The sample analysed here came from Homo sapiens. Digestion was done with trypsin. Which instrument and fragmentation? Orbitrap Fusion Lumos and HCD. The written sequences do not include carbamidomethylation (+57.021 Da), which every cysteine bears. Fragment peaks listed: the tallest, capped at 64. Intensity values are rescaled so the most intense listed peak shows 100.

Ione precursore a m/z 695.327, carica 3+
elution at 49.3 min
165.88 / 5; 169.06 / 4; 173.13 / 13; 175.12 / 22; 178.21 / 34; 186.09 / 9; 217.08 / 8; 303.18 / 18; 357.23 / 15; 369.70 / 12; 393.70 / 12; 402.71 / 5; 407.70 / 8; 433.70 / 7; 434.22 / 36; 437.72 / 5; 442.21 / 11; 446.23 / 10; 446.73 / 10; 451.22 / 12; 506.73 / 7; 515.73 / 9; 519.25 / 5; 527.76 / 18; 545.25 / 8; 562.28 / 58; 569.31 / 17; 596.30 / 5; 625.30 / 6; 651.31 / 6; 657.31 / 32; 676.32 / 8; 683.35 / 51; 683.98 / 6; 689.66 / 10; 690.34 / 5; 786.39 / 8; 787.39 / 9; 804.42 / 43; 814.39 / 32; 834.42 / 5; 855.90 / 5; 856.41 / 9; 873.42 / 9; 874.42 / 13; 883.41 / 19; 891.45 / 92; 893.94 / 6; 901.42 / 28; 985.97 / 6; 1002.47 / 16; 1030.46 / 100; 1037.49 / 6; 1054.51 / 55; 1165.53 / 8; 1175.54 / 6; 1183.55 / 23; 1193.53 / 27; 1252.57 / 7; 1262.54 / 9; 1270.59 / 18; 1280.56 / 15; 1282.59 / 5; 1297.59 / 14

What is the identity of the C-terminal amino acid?
That is arginine (R).

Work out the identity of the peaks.
175.12 y1; 303.18 y2; 434.22 y3; 562.28 y4; 804.42 y5; 402.71 y5++; 891.45 y6; 446.23 y6++; 1054.51 y7; 527.76 y7++; 1183.55 y8; 1270.59 y9; 357.23 b3; 569.31 b5; 683.35 b6; 814.39 b7; 407.70 b7++; 901.42 b8; 451.22 b8++; 1030.46 b9; 515.73 b9++; 1193.53 b10; 1280.56 b11; 545.25 y4-NH3; 787.39 y5-NH3; 874.42 y6-NH3; 1037.49 y7-NH3; 519.25 y7-NH3++; 1252.57 y9-H2O; 883.41 b8-H2O; 442.21 b8-H2O++; 506.73 b9-H2O++; 1262.54 b11-H2O; 173.13 a2; 873.42 a8; 1002.47 a9; 1165.53 a10; 217.08 int SE; 446.73 y6++ 13C

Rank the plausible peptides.
#1 SIRPDNMSEYSK[GG]QMQR, high